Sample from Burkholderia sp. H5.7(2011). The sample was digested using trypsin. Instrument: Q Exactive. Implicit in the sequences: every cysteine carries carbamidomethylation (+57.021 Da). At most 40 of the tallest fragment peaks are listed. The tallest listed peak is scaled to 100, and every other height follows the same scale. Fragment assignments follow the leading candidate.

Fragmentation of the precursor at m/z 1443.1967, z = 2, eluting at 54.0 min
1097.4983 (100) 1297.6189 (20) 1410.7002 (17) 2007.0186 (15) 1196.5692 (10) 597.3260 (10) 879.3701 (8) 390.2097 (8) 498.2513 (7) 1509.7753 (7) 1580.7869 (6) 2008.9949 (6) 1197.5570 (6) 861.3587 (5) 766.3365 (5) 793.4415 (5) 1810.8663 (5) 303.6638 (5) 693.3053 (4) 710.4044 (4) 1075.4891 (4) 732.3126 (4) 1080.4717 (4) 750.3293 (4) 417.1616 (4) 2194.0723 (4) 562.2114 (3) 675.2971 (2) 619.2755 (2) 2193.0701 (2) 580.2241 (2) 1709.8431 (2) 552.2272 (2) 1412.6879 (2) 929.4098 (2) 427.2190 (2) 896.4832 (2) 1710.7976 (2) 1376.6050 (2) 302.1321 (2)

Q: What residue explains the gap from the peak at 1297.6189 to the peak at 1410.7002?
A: With a residue mass of 113.0841, leucine or isoleucine (L/I) matches the gap of 113.0813.

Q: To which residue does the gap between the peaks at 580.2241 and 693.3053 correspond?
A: The gap amounts to 113.0812; the matching residue is leucine or isoleucine (L/I) at residue mass 113.0841.

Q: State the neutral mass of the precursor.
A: Computed: 2884.379 Da. Method: (m/z − 1.00728) × 2.

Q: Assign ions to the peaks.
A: 390.2097 = y3 +SQR, 619.2755 = y5 +ND, 766.3365 = y6 +F, 929.4098 = y7 +Y, 1097.4983 = y9 +PA, 1196.5692 = y10 +V, 1297.6189 = y11 +T, 1410.7002 = y12 +I, 1509.7753 = y13 +V, 1580.7869 = y14 +A, 1709.8431 = y15 +E, 1810.8663 = y16 +T, 2007.0186 = y18 +PV, 2193.0701 = y20 +GE, 302.1321 = b3 +TAE, 417.1616 = b4 +D, 580.2241 = b5 +Y, 693.3053 = b6 +L, 750.3293 = b7 +G, 879.3701 = b8 +E, 1075.4891 = b10 +PV, 1376.6050 = b13 +TEA, 1080.4717 = y9-NH3, 562.2114 = b5-H2O, 675.2971 = b6-H2O, 732.3126 = b7-H2O, 861.3587 = b8-H2O, 552.2272 = a5, 427.2190 = int EPVT, 498.2513 = int PVTEA, 597.3260 = int PVTEAV, 2194.0723 = y20 isotope

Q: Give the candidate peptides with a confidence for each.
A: TAEDYLGEPVTEAVITVPAYFNDSQR
Probability correct: 0.99
Lower-ranked matches: none in contention

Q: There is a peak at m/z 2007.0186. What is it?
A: Peak at m/z 2007.0186, assigned y18: the last 18 residues (PVTEAVITVPAYFNDSQR), charge 1+.